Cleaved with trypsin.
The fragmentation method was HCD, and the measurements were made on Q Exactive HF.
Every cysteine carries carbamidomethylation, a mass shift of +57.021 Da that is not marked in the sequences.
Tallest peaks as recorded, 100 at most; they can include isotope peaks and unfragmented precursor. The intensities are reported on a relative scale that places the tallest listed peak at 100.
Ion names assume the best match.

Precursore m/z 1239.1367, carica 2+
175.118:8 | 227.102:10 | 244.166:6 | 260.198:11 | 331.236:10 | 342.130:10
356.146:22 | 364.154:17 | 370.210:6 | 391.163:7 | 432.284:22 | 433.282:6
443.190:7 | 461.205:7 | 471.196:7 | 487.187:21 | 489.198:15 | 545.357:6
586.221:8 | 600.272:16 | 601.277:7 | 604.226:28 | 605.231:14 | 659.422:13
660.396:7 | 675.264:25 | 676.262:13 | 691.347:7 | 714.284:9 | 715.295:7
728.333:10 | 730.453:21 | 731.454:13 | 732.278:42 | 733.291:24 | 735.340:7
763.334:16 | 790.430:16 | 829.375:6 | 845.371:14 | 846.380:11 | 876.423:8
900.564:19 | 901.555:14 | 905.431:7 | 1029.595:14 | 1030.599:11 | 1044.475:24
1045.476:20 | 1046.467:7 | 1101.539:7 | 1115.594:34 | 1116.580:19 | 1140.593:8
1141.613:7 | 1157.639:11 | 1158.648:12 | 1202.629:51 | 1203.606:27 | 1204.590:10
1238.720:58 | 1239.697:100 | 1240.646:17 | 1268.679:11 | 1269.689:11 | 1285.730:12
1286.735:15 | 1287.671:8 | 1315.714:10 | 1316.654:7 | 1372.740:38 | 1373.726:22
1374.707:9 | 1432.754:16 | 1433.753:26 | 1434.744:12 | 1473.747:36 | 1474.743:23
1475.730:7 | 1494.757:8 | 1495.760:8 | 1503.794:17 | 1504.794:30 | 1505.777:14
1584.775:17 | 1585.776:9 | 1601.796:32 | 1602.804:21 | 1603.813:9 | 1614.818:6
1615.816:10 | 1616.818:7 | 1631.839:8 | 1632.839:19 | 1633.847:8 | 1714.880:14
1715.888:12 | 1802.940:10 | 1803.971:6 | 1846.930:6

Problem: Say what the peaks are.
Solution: y1 (175.12), y6 (691.35), y7 (790.43), y10 (1115.59), y11 (1202.63), y12 (1315.71), y13 (1372.74), y14 (1473.75), b6 (763.33), b7 (876.42), y15-NH3 (1584.78), a6 (735.34), internal PEE (356.15), internal PEEM (487.19), internal PEEMI (600.27), internal PEEMIQ (728.33), internal PEEMI+i (601.28), y14+i (1474.74), y15-NH3+i (1585.78)

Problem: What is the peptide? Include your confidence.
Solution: IYPEEMIQTGISPIDVMNSIAR
Certainty: very high
Close rivals: none in contention

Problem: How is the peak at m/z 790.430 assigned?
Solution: m/z 790.430 is assigned as y7, that is, the last 7 residues (VMNSIAR), charge 1+.

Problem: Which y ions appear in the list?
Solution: y1, y6, y7, y10, y11, y12, y13 and y14.

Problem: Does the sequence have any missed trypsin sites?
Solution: No site was missed.